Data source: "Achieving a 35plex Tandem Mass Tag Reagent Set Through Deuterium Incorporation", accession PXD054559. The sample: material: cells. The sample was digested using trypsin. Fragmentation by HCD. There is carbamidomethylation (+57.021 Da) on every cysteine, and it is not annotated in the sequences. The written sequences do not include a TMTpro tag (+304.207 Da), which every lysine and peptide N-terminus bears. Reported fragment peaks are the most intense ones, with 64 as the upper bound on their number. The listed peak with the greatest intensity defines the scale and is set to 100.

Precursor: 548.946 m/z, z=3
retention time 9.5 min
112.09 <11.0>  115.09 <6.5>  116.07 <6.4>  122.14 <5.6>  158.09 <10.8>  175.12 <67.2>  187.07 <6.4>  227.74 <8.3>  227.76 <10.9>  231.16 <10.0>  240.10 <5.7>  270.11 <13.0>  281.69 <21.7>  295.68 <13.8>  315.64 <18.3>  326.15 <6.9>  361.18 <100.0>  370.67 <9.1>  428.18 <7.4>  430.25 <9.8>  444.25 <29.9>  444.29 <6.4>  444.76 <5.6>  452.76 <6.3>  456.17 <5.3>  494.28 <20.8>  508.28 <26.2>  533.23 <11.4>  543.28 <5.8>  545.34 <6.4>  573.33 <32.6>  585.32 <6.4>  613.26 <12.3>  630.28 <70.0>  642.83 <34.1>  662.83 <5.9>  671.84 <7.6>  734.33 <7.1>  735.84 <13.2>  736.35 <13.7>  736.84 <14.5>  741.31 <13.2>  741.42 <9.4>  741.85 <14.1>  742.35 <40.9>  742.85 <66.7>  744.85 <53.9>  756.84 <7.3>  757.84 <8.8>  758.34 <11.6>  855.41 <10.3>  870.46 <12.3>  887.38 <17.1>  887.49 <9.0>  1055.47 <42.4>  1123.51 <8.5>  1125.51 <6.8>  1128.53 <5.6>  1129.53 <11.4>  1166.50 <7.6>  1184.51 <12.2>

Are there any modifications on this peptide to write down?
Modifications to report: none.

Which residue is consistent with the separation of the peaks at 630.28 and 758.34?
Measured gap 128.06 versus residue mass 128.06: a match to glutamine (Q).

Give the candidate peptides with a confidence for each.
- REPAEQPGDGER 0.99

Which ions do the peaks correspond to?
- 112.09: immonium R-NH3
- 158.09: y1-NH3
- 175.12: y1
- 187.07: internal GE
- 231.16: b1^2
- 270.11: internal PGD
- 295.68: b2^2
- 315.64: y6^2
- 361.18: y3
- 370.67: y7-H2O^2
- 444.25: b5^2
- 456.17: internal PGDGE
- 508.28: b6^2
- 533.23: y5
- 573.33: b2-NH3
- 585.32: b8^2
- 613.26: y6-NH3
- 630.28: y6
- 642.83: b9^2
- 662.83: b10-NH3^2
- 741.31: y7-NH3
- 741.42: b4-NH3
- 758.34: y7
- 870.46: b5-NH3
- 887.38: y8
- 887.49: b5
- 1055.47: y10
- 1166.50: y11-H2O
- 1184.51: y11

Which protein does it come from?
Scaffold attachment factor B1 (SAFB, Q15424), residues 295 to 306; the same sequence is also encoded elsewhere (other genes: 1).

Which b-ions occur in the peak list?
b1, b2, b5, b6, b8 and b9.